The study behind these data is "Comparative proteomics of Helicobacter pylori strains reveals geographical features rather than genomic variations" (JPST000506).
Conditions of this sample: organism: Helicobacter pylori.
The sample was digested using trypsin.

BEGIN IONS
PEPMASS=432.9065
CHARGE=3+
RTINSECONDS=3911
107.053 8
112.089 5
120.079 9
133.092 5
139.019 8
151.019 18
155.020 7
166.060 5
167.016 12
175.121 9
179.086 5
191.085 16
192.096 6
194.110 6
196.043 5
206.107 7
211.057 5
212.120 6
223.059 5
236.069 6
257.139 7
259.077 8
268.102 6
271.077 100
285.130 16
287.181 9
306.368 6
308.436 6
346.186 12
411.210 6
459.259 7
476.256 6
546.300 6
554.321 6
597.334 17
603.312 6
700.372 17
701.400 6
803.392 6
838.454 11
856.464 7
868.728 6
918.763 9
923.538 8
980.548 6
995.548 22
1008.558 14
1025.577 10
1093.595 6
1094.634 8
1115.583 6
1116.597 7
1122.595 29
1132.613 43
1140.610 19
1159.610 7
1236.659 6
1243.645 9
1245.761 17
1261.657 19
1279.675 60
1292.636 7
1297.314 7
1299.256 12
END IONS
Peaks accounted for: y1 +R (175.121), y3 +GN (346.186), y4 +I (459.259), y5 +S (546.300), y6 +G (603.312), y7 +P (700.372), y8 +R (856.464), b2 +FH (285.130), b4 +RR (597.334), b7 +PGS (838.454), b8++ +I (476.256), b9 +G (1008.558), b10 +N (1122.595), y9-NH3 (995.548), y10-NH3 (1132.613), b3-H2O++ (212.120), b7-NH3++ (411.210), a2 (257.139), a9 (980.548), imm(R-NH3) (112.089), imm(F) (120.079)
Match: FHRRPGSIGNR (0.99)
Elemental formula: C55H89N23O14; Mass error: +1.3 ppm; Cleavages seen: 9 of 10; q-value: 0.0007; Protein: Large ribosomal subunit protein uL3 (rplC, P56031); Protein positions: 125-135; Neutral mass: 1295.698 Da; Order not fixed by the main ion series: F1-H2